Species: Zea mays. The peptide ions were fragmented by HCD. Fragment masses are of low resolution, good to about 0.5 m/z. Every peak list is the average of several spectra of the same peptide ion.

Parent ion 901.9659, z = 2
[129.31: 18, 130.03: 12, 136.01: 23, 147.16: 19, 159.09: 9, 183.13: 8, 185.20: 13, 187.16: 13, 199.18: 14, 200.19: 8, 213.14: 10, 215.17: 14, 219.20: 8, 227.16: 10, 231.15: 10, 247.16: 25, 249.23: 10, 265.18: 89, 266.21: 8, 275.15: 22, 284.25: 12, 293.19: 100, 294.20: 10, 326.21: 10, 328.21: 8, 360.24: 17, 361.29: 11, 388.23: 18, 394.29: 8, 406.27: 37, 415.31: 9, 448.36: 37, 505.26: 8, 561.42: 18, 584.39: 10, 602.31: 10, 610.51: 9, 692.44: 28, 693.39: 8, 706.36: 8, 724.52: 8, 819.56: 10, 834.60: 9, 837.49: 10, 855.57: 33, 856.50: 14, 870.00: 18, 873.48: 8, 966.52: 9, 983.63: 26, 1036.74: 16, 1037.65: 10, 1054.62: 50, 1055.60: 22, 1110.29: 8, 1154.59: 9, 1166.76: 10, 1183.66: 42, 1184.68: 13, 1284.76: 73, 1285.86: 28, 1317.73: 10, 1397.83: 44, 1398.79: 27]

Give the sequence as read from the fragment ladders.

The precursor, m/z 901.9659 with charge state 2+, has neutral mass 1801.917 Da.

y ions, from the C-terminus, starting at water plus a proton (19.018):
y1 147.16: +128.14 = K/Q
y3 361.29: +214.13 = a gap that may be D + V, or L/I + T (this step gives no order)
y4 448.36: +87.07 = S
y5 561.42: +113.06 = L/I
y6 692.44: +131.02 = M
y7 855.57: +163.13 = Y
y8 983.63: +128.06 = K/Q
y9 1054.62: +70.99 = A
y10 1183.66: +129.04 = E
y11 1284.76: +101.10 = T
y12 1397.83: +113.07 = L/I
End of the y ladder to MH+: 405.09 = a gap that this step does not resolve

The b-ion series, read from the N-terminus, with a start of 1.007 (one proton):
b2 293.19: +292.18 = a gap that may be E + Y (this step gives no order)
b3 406.27: +113.08 = L/I

Together the steps give [292.18 Da]LLTEA(K/Q)YMLS[214.13 Da](K/Q), with each open stretch written as its mass. Read L as L or I.

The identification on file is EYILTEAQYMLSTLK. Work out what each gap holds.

292.18: EY, 292.106 by calculation
214.13: TL, 214.132 by calculation
Calculated mass 1801.917 Da; observed 1801.917 Da.

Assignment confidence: confident, 99%
Annotation: 136.01 imm. Y; 147.16 y1; 265.18 a2; 275.15 b2-H2O; 293.19 b2; 361.29 y3; 388.23 b3-H2O; 406.27 b3; 448.36 y4; 561.42 y5; 602.31 b5-H2O; 692.44 y6; 693.39 y6 13C; 837.49 y7-H2O or y14^2; 855.57 y7; 856.50 y7 13C; 966.52 y8-NH3; 983.63 y8; 1054.62 y9; 1055.60 y9 13C; 1183.66 y10; 1184.68 y10 13C; 1284.76 y11; 1285.86 y11 13C; 1397.83 y12; 1398.79 y12 13C